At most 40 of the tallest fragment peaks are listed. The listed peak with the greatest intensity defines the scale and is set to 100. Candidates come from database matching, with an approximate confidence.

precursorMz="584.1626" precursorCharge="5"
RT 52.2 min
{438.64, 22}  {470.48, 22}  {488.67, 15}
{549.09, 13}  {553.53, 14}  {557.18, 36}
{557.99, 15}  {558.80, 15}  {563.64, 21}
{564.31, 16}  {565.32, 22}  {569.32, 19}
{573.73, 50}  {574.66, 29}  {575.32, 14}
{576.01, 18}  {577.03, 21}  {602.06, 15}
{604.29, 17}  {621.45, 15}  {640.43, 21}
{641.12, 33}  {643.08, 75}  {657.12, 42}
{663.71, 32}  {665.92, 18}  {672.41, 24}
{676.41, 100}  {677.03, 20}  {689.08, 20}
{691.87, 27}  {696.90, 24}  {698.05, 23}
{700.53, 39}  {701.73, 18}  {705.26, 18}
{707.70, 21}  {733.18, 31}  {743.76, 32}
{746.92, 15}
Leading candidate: IGGIFIVLAAGLVLSVLVAVGEFVYKLR
Confidence: 60%
What each peak is: 700.53: b7+ | 701.73: b7+ iso1

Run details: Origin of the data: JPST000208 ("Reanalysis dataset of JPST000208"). Material from Homo sapiens was analysed. The sample: material: cultured cells; health: colorectal cancer; mixed cell lines: SW480 (non-metastatic) and SW620 (metastatic). Enzyme: trypsin. Instrument = LTQ Orbitrap Velos. Low-resolution MS/MS; allow 0.5 m/z on fragment masses.